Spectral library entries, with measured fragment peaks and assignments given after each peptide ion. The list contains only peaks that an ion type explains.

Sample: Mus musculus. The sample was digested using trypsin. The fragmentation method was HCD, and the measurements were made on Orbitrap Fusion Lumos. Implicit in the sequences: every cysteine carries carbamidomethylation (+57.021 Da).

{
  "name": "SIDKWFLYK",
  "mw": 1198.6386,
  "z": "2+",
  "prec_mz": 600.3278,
  "peak_list": [[120.080, 7, "imm(F)"], [129.103, 24, "y1-H2O"], [130.086, 12, "y1-NH3"], [136.076, 25, "imm(Y)"], [147.112, 26, "y1"], [159.092, 10, "imm(W)"], [173.128, 100, "a2"], [201.123, 22, "b2"], [244.129, 21, "internal-DK"], [310.175, 34, "y2"], [423.261, 14, "y3"], [500.267, 22, "y7^2"], [570.325, 15, "y4"], [756.409, 30, "y5"], [777.392, 12, "b6"], [884.509, 9, "y6"], [890.477, 18, "b7"], [999.535, 49, "y7"]]
}
Posterior probability: 99%